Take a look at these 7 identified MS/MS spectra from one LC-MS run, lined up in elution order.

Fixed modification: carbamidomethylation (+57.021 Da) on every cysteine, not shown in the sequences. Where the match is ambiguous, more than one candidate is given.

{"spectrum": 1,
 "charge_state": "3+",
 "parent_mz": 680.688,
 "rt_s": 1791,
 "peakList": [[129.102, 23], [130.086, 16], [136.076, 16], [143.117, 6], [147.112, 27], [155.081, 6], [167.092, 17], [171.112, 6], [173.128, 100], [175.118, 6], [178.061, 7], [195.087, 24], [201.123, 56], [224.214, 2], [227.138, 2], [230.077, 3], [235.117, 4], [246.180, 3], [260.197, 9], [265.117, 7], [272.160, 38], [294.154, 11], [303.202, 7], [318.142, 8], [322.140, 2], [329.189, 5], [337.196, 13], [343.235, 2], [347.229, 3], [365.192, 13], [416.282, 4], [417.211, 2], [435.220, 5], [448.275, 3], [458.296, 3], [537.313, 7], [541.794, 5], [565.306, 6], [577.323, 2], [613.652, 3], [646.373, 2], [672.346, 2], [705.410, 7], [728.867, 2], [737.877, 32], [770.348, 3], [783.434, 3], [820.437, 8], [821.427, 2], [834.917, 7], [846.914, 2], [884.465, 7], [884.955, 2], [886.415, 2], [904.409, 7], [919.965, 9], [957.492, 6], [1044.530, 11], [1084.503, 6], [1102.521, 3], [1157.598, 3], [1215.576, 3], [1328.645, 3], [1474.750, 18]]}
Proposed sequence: SLAVGHPGYISHDKETSIK as its M+1 isotope
Probability: 0.99
Share of listed intensity explained: 82%
Ions assigned:
* 147.11 = y1
* 260.20 = y2
* 347.23 = y3
* 448.28 = y4
* 577.32 = y5
* 705.41 = y6
* 820.44 = y7
* 957.49 = y8
* 1044.53 = y9
* 1157.60 = y10
* 1474.75 = y13
* 737.88 = y13++
* 834.92 = y15++
* 884.47 = y16++
* 919.97 = y17++
* 613.65 = y17+++
* 201.12 = b2
* 272.16 = b3
* 565.31 = b6
* 846.91 = b16++
* 129.10 = y1-H2O
* 130.09 = y1-NH3
* 728.87 = y13-H2O++
* 173.13 = a2
* 537.31 = a6
* 143.12 = int. AV-CO
* 155.08 = int. PG
* 167.09 = int. GH-CO
* 171.11 = int. AV
* 195.09 = int. GH
* 235.12 = int. HP
* 294.15 = int. VGH
* 318.14 = int. PGY
* 365.19 = int. AVGH
* 136.08 = imm. Y

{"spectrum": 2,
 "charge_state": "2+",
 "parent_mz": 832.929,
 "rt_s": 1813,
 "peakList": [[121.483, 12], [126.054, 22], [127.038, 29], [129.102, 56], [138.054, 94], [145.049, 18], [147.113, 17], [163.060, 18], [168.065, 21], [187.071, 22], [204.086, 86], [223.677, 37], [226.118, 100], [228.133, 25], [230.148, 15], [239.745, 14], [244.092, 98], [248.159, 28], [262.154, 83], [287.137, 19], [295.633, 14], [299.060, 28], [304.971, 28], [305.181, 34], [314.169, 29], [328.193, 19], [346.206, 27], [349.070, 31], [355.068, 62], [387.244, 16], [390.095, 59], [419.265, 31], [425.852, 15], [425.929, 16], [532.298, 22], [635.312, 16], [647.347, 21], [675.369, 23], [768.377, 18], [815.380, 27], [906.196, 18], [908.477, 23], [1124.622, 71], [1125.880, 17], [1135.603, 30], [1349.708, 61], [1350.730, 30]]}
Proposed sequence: ADGAPQPLRPEHFTK as its M+1 isotope
Probability: 0.99
Share of listed intensity explained: 33%
Ions assigned:
* 147.11 = y1
* 248.16 = y2
* 532.30 = y4
* 1124.62 = y9
* 1349.71 = y11
* 675.37 = y11++
* 187.07 = b2
* 244.09 = b3
* 635.31 = b12++
* 129.10 = y1-H2O
* 230.15 = y2-H2O
* 226.12 = int. GAP

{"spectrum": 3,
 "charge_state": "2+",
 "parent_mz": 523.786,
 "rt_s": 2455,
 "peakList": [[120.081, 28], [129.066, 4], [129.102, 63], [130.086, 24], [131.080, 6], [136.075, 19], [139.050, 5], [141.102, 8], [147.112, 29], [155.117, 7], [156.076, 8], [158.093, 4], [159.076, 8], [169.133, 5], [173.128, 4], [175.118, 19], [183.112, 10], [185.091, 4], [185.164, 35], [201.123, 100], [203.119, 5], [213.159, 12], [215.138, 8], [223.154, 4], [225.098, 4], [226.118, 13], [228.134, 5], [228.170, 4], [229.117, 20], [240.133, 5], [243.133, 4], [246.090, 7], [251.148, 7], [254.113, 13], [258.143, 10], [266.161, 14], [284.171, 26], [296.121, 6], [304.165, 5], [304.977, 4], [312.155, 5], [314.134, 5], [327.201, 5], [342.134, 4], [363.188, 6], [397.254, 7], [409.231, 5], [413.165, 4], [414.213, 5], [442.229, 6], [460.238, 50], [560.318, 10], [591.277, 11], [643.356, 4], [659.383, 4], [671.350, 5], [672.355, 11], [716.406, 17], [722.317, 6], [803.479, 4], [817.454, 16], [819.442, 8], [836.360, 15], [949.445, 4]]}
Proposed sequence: DLTGVYLHK as its M+1 isotope
Probability: 0.99
Share of listed intensity explained: 48%
Ions assigned:
* 147.11 = y1
* 284.17 = y2
* 397.25 = y3
* 560.32 = y4
* 659.38 = y5
* 716.41 = y6
* 817.45 = y7
* 409.23 = y7++
* 229.12 = b2
* 129.10 = y1-H2O
* 130.09 = y1-NH3
* 266.16 = y2-H2O
* 312.16 = b3-H2O
* 201.12 = a2
* 240.13 = int. TGV-H2O
* 258.14 = int. TGV
* 414.21 = int. YLH
* 136.08 = imm. Y

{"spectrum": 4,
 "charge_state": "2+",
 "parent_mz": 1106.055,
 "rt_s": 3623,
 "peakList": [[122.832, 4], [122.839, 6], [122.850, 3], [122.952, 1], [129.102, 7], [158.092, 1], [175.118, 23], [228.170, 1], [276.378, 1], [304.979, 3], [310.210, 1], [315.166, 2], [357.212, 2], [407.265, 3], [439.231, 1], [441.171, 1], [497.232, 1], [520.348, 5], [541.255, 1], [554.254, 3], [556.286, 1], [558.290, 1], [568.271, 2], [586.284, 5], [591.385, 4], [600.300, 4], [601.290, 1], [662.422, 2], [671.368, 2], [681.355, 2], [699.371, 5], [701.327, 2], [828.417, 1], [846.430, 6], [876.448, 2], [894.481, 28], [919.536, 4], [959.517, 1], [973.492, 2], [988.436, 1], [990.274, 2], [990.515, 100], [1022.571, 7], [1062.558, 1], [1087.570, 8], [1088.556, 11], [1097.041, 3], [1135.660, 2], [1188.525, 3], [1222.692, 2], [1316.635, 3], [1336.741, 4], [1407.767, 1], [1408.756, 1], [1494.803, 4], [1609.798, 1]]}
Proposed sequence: VKEEDDSANSLKPGALFFSR as its M+1 isotope
Probability: 0.99
Share of listed intensity explained: 29%
Ions assigned:
* 175.12 = y1
* 556.29 = y4
* 894.48 = y8
* 1022.57 = y9
* 1135.66 = y10
* 1222.69 = y11
* 1336.74 = y12
* 1407.77 = y13
* 1494.80 = y14
* 228.17 = b2
* 357.21 = b3
* 1188.53 = b11
* 1316.64 = b12
* 158.09 = y1-NH3
* 1097.04 = precursor-NH3++
* 315.17 = int. NSL

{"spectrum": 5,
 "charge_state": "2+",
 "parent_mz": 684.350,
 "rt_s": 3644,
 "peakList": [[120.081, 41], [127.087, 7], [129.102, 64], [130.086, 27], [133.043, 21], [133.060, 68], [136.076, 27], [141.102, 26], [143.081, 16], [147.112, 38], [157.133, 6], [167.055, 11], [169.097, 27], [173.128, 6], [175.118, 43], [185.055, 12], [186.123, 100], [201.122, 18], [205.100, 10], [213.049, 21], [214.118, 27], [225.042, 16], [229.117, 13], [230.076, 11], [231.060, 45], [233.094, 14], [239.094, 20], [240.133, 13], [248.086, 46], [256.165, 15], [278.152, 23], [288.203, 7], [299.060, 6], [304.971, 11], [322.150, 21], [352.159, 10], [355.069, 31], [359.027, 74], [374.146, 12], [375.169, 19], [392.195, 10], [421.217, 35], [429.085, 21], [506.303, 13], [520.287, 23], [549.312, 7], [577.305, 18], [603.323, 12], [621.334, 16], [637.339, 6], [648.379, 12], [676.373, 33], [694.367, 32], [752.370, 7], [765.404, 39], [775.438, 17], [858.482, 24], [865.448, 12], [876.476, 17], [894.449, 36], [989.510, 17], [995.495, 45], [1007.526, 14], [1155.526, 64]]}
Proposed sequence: AALPSHVVTMLDN
Probability: 0.99
Share of listed intensity explained: 29%
Ions assigned:
* 133.06 = y1
* 248.09 = y2
* 143.08 = b2
* 256.17 = b3
* 577.31 = b6
* 676.37 = b7
* 775.44 = b8
* 876.48 = b9
* 1007.53 = b10
* 230.08 = y2-H2O
* 231.06 = y2-NH3
* 858.48 = b9-H2O
* 989.51 = b10-H2O
* 549.31 = a6
* 648.38 = a7
* 322.15 = int. PSH
* 421.22 = int. PSHV
* 520.29 = int. PSHVV
* 621.33 = int. PSHVVT

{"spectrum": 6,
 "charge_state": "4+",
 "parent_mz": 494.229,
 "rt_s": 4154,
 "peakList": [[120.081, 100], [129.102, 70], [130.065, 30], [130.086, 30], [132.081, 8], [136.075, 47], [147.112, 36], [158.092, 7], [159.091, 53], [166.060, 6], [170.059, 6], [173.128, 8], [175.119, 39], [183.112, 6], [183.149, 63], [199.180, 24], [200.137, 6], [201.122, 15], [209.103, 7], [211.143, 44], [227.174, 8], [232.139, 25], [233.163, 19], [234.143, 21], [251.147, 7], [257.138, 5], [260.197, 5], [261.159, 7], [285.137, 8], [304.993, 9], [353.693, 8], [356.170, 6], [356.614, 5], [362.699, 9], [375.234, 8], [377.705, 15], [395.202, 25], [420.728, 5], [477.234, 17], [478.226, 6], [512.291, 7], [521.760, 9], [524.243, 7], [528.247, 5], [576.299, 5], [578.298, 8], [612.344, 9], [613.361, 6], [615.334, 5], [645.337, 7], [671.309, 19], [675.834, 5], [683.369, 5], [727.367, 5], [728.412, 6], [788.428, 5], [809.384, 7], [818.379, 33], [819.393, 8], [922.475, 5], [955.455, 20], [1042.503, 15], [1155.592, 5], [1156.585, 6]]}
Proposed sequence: MKEESWNIHFFEYGR as its M+1 isotope
Probability: 0.98
Share of listed intensity explained: 37%
Ions assigned:
* 175.12 = y1
* 232.14 = y2
* 395.20 = y3
* 524.24 = y4
* 671.31 = y5
* 818.38 = y6
* 955.46 = y7
* 478.23 = y7++
* 158.09 = y1-NH3
* 120.08 = imm. F
* 136.08 = imm. Y
* 159.09 = imm. W

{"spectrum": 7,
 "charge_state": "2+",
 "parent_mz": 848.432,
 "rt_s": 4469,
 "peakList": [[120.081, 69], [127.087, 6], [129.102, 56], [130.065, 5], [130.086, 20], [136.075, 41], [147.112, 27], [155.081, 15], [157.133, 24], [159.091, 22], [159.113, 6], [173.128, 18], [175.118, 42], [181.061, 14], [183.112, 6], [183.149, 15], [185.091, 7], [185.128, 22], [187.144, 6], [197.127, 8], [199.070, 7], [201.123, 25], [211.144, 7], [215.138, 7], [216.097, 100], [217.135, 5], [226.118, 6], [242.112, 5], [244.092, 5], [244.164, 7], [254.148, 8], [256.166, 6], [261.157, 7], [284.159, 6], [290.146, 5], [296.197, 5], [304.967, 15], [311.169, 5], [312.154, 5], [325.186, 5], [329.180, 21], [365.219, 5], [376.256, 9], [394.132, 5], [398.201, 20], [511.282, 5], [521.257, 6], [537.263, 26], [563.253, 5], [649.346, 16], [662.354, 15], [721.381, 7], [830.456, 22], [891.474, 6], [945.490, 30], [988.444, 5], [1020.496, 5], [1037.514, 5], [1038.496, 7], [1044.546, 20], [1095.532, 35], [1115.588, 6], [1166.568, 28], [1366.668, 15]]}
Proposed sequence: SQLSLAGSTEALGDAFK as its M+1 isotope
Probability: 0.99
Share of listed intensity explained: 57%
Ions assigned:
* 147.11 = y1
* 365.22 = y3
* 537.26 = y5
* 721.38 = y7
* 1038.50 = y10
* 1095.53 = y11
* 1166.57 = y12
* 1366.67 = y14
* 216.10 = b2
* 329.18 = b3
* 129.10 = y1-H2O
* 130.09 = y1-NH3
* 1020.50 = y10-H2O
* 199.07 = b2-NH3
* 311.17 = b3-H2O
* 312.15 = b3-NH3
* 398.20 = b4-H2O
* 511.28 = b5-H2O
* 157.13 = int. LA-CO
* 173.13 = int. LS-CO
* 183.11 = int. LS-H2O
* 185.13 = int. LA
* 201.12 = int. LS
* 244.09 = int. GDA
* 120.08 = imm. F

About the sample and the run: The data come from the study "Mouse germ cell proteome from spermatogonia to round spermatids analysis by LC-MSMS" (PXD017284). The sample comes from Mus musculus. Enzyme: trypsin. MS/MS on Q Exactive HF, fragmentation by HCD.